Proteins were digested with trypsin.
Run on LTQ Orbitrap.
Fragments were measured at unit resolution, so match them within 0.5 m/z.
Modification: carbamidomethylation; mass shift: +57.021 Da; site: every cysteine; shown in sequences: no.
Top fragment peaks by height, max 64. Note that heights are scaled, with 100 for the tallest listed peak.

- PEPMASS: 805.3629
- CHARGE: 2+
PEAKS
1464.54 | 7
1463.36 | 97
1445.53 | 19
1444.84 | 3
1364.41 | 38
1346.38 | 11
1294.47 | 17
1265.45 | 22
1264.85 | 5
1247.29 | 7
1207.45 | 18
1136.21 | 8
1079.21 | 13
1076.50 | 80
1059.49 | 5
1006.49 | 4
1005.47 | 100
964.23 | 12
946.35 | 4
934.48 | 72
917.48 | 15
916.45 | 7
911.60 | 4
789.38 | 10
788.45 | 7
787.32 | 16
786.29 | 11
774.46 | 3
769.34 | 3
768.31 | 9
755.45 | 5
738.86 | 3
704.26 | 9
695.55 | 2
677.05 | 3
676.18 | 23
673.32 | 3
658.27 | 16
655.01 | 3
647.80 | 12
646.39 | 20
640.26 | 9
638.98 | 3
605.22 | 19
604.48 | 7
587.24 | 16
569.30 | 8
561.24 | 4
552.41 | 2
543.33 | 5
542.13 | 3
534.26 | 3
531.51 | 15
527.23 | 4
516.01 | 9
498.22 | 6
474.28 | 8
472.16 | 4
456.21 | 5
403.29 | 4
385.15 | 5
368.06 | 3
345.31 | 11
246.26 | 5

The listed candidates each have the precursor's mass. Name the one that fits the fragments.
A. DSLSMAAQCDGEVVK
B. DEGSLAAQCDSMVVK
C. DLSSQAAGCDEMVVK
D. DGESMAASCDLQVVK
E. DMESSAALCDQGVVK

A
Matched b and y ions per candidate: 23 for A, 6 for B, 15 for C, 7 for D and 6 for E.

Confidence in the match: confident, 99%
Peaks accounted for:
  246.26 y2
  345.31 y3
  385.15 b4-H2O
  403.29 b4
  456.21 y4-H2O
  474.28 y4
  516.01 b5-H2O
  531.51 y5
  534.26 b5
  587.24 b6-H2O
  604.48 y11(2+)
  605.22 b6
  646.39 y6
  647.80 y12(2+)
  658.27 b7-H2O
  676.18 b7
  677.05 b7 M+1
  704.26 y13(2+)
  786.29 b8-H2O
  787.32 b8-NH3
  789.38 y7-NH3
  916.45 y8-H2O
  917.48 y8-NH3
  934.48 y8
  946.35 b9-H2O
  964.23 b9
  1005.47 y9
  1006.49 y9 M+1
  1059.49 y10-NH3
  1076.50 y10
  1079.21 b10
  1136.21 b11
  1207.45 y11
  1247.29 b12-H2O
  1265.45 b12
  1294.47 y12
  1346.38 b13-H2O
  1364.41 b13
  1445.53 b14-H2O
  1463.36 b14
  1464.54 b14 M+1